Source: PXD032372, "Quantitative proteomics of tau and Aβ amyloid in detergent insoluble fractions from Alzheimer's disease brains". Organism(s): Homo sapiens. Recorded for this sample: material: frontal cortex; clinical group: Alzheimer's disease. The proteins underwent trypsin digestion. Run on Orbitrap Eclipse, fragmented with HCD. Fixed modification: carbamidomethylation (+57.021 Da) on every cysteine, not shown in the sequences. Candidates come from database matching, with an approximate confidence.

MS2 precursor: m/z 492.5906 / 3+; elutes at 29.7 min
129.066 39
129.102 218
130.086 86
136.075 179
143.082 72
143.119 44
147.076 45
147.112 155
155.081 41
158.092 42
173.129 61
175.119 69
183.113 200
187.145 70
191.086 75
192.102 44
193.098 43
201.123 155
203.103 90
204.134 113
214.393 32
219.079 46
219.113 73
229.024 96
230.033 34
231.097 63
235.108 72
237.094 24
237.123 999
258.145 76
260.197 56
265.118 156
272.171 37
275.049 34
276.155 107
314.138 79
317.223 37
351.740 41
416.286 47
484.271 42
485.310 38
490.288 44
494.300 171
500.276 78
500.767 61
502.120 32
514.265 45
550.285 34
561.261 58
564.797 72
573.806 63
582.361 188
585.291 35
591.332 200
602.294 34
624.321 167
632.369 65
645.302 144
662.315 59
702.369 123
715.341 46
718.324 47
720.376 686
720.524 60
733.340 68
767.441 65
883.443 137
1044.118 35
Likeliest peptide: EVTEQEKSEVLGK
Match confidence: high, 99%
Other contenders: none
Modifications: none | Molecular formula: C62H106N16O25 | Share of listed intensity explained: 19% | Backbone bonds with an ion: 7 of 12 | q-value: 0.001 | Protein: Nesprin-1 (SYNE1, Q8NF91) | Taxon: Homo sapiens | Neutral mass: 1474.750 Da
Explained peaks: 147.11 y1, 204.13 y2, 317.22 y3, 416.29 y4, 632.37 y6, 573.81 y10²⁺, 624.32 y11²⁺, 129.10 y1-H2O, 130.09 y1-NH3, 500.28 y9-H2O²⁺, 500.77 y9-NH3²⁺, 564.80 y10-H2O²⁺, 201.12 a2
Probably co-isolated: TYETTLEK (2+), giving 265.12 b2, 276.16 y2, 490.29 y4, 591.33 y5, 720.38 y6, 883.44 y7